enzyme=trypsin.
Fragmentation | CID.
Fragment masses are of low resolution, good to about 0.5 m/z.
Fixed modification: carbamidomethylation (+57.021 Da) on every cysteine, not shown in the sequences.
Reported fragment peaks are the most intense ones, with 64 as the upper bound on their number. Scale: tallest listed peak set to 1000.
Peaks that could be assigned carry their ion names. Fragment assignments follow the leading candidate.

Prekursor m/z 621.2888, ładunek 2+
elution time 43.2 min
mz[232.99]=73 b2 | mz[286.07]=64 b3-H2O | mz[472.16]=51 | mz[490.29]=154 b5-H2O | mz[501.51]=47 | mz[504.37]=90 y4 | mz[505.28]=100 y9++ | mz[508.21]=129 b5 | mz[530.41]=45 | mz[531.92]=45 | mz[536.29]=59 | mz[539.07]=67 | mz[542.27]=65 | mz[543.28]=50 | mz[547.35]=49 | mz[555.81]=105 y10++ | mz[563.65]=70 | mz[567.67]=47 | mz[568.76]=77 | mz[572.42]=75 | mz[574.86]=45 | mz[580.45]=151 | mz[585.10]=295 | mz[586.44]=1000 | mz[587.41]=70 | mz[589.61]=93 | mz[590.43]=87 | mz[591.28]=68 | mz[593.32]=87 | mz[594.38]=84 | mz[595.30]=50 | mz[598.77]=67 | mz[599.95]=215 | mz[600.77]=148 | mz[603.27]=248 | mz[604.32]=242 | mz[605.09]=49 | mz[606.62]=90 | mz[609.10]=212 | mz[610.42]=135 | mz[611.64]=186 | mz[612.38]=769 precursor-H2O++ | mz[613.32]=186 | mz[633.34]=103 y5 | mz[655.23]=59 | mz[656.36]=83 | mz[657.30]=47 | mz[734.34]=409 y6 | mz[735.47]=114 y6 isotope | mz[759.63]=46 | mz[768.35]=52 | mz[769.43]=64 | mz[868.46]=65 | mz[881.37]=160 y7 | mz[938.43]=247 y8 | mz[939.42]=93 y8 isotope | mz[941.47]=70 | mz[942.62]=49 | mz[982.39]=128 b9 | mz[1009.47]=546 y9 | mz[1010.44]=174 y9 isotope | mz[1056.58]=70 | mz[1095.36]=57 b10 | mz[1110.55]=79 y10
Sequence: MTAGFTEEDLK [99%]
Modified residues: none
Calculated monoisotopic mass: 1240.5646 Da
Precursor mass error: -1.2 ppm
Share of listed intensity explained: 41%
Bond coverage: 9 of 10
Observed mass: 1240.563 Da
Residues the ladder does not order: E8-D9